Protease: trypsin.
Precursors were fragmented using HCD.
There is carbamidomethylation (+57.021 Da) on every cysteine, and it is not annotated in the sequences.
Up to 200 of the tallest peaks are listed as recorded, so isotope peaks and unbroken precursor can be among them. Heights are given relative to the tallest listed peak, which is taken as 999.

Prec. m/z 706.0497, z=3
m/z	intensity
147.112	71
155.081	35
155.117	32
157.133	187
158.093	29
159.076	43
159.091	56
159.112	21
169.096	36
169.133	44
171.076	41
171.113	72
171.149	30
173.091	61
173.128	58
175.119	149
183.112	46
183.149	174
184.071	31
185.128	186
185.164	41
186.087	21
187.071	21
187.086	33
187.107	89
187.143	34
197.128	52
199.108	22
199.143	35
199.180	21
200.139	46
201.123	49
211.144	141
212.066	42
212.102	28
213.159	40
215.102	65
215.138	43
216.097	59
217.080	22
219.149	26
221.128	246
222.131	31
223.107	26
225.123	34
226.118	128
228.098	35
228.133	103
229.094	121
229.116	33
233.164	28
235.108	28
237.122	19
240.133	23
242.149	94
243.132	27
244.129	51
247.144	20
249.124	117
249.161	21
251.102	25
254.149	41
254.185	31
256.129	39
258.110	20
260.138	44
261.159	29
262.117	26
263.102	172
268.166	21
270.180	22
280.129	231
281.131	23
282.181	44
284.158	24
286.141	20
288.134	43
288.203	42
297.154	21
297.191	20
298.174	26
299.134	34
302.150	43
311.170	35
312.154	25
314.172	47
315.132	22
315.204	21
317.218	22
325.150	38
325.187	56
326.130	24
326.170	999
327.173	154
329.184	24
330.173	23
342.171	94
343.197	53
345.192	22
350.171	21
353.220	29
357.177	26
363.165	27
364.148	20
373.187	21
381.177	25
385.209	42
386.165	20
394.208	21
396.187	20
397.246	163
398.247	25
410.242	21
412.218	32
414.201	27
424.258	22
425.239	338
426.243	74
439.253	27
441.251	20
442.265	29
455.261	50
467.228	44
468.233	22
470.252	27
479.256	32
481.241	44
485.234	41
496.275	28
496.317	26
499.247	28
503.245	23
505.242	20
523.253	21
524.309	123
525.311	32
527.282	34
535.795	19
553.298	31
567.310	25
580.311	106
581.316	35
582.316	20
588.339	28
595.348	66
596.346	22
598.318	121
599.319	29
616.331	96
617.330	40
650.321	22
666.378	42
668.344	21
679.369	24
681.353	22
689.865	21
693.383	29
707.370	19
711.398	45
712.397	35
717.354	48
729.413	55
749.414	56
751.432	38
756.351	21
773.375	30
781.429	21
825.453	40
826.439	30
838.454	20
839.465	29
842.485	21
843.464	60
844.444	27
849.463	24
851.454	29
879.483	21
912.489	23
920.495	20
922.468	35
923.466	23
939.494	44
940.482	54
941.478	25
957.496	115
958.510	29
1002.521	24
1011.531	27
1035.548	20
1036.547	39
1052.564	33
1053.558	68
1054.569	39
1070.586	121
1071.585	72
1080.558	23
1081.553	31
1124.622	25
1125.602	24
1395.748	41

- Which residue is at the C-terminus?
  Asparagine (N)

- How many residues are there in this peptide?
  Its length is 21 residues.

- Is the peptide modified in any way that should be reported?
  No modification to report.

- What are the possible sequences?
  LAGTSSVINNLPLDVVAATFN
Certainty: very strong, 99%

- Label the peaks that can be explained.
  - y2, 280.129
- y3, 381.177
- y5, 523.253
- b2, 185.128
- b3, 242.149
- b4, 343.197
- b7, 616.331
- b8, 729.413
- b9, 843.464
- b10, 957.496
- b11, 1070.586
- b14, 1395.748
- y2-H2O, 262.117
- y2-NH3, 263.102
- y3-H2O, 363.165
- y3-NH3, 364.148
- y5-H2O, 505.242
- b4-H2O, 325.187
- b5-H2O, 412.218
- b6-H2O, 499.247
- b7-H2O, 598.318
- b8-H2O, 711.398
- b9-H2O, 825.453
- b9-NH3, 826.439
- b10-H2O, 939.494
- b10-NH3, 940.482
- b11-H2O, 1052.564
- b11-NH3, 1053.558
- a2, 157.133
- a4, 315.204
- AAT-H2O internal, 226.118
- AAT internal, 244.129
- VVA internal, 270.180
- DVV internal, 314.172
- PLD internal, 326.170
- DVVA internal, 385.209
- PLDV internal, 425.239
- LPLD internal, 439.253
- INNL internal, 455.261
- PLDVV internal, 524.309
- PLDVVA internal, 595.348
- y2 iso1, 281.131
- PLD internal iso1, 327.173
- PLDV internal iso1, 426.243
- PLDVV internal iso1, 525.311
- PLDVVA internal iso1, 596.346
- b7-H2O iso1, 599.319
- b7 iso1, 617.330
- b8-H2O iso1, 712.397
- b10-NH3 iso1, 941.478
- b11-NH3 iso1, 1054.569
- b11 iso1, 1071.585

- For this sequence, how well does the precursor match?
  From the calculated m/z, 706.0477, an error of +2.9 ppm follows.

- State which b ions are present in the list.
  b2, b3, b4, b7, b8, b9, b10, b11 and b14.

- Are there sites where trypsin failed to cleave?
  There are none.